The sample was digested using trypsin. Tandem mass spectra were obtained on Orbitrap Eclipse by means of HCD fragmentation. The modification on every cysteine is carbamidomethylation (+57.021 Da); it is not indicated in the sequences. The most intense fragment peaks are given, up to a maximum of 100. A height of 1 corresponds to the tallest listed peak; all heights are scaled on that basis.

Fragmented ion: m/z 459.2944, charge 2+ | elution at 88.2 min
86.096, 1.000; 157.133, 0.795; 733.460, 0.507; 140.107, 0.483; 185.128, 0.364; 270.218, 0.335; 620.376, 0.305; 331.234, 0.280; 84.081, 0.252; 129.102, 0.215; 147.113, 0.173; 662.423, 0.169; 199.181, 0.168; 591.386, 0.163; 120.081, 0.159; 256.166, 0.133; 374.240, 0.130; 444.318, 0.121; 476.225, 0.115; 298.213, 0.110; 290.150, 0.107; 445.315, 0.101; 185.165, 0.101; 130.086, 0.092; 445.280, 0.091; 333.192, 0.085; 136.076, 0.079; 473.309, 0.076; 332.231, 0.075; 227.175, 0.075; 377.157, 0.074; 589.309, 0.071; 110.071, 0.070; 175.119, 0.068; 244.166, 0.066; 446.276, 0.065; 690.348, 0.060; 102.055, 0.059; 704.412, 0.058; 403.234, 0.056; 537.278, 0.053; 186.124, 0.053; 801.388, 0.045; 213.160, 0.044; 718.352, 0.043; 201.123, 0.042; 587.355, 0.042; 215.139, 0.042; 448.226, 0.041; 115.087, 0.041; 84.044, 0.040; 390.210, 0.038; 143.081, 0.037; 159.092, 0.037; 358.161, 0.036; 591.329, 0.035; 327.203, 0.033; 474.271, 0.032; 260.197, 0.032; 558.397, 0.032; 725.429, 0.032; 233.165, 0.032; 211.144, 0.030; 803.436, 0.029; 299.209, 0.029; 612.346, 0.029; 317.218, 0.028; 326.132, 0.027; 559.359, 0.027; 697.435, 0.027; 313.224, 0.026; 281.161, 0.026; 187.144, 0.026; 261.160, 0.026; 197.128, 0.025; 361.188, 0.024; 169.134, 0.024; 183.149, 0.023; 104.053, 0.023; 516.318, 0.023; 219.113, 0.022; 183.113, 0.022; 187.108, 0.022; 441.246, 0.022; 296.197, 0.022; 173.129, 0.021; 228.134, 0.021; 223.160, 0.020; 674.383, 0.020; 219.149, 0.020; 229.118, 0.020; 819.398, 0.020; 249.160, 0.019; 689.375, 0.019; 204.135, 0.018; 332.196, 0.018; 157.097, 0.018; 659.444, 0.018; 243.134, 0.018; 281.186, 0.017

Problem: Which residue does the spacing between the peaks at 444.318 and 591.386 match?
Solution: The observed gap, 147.068, agrees with the residue mass of phenylalanine (F), 147.068.

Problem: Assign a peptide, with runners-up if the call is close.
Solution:
- ALAAFLK(+56.03)K, 90%

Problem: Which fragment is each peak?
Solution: 84.081 is immonium K-NH3; 86.096 is immonium L/I; 115.087 is internal AA-CO; 120.081 is immonium F; 129.102 is y1-H2O; 130.086 is y1-NH3; 143.081 is internal AA; 147.113 is y1; 157.133 is a2; 185.128 is b2; 219.113 is internal AF; 233.165 is internal FL-CO; 256.166 is b3; 261.160 is internal FL; 270.218 is internal LK(+56.03)-CO; 290.150 is internal AAF; 296.197 is y4++; 298.213 is internal LK(+56.03); 299.209 is a4; 313.224 is y2-H2O; 327.203 is b4; 331.234 is y2; 332.196 is internal AFL; 403.234 is internal LAAF; 444.318 is y3; 445.280 is internal FLK(+56.03); 446.276 is a5; 474.271 is b5; 516.318 is internal AFLK(+56.03); 559.359 is a6; 587.355 is b6; 591.386 is y4; 662.423 is y5; 733.460 is y6

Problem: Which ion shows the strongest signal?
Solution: Ion: immonium L/I. m/z: 86.096. Corresponds to the immonium ion of leucine or isoleucine.

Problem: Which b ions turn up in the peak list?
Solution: b2, b3, b4, b5 and b6.

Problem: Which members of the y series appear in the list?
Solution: y1, y2, y3, y4, y5 and y6.

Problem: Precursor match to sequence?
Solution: Calculated m/z: 459.2946; error: -0.4 ppm.